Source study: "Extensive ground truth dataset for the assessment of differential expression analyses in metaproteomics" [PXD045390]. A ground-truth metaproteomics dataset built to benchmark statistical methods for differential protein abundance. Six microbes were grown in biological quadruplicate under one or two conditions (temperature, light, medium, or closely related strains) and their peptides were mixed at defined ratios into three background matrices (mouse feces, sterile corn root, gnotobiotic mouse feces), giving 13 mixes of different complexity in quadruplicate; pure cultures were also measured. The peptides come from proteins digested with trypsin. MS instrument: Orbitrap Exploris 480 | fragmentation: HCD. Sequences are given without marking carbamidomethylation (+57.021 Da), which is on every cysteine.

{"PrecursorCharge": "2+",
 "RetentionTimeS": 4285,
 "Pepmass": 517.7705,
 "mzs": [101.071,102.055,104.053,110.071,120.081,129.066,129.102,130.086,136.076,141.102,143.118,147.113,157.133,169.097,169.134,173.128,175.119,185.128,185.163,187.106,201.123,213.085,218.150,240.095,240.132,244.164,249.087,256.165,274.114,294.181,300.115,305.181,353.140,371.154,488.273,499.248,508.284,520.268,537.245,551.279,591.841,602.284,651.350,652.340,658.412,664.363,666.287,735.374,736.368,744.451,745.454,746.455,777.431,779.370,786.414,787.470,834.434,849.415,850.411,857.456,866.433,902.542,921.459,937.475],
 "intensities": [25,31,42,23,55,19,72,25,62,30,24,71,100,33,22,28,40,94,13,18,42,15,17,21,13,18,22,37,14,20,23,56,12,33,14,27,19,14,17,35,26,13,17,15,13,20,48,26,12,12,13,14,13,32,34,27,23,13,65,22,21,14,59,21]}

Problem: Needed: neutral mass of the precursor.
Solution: 1033.526 Da, where the mass equals 2 times (m/z − 1.00728).

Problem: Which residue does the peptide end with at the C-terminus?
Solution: Lysine, i.e. K.

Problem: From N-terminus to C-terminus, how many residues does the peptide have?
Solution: Its length is 9 residues.

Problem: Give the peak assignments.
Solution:
* 147.113 = y1 +K
* 537.245 = y4 +GM(ox)W
* 666.287 = y5 +E
* 779.370 = y6 +I
* 850.411 = y7 +A
* 921.459 = y8 +A
* 185.128 = b2 +LA
* 256.165 = b3 +A
* 129.102 = y1-H2O
* 130.086 = y1-NH3
* 786.414 = y7-CH4SO
* 157.133 = a2
* 102.055 = immonium E
* 104.053 = immonium M

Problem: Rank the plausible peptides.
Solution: LAAIEGM(ox)WK
Estimated probability: 0.99

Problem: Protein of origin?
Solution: Transmembrane cytochrome D ubiquinol oxidase subunit I (pRL90278, Q1M8G4, Rhizobium johnstonii), residues 254 to 262; it is shared, with other genes numbering 15.

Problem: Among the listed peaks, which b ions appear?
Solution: b2 and b3.

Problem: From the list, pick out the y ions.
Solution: y1, y4, y5, y6, y7 and y8.

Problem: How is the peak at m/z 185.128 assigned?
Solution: m/z 185.128 corresponds to b2, i.e. the first 2 residues (LA), charge 1+.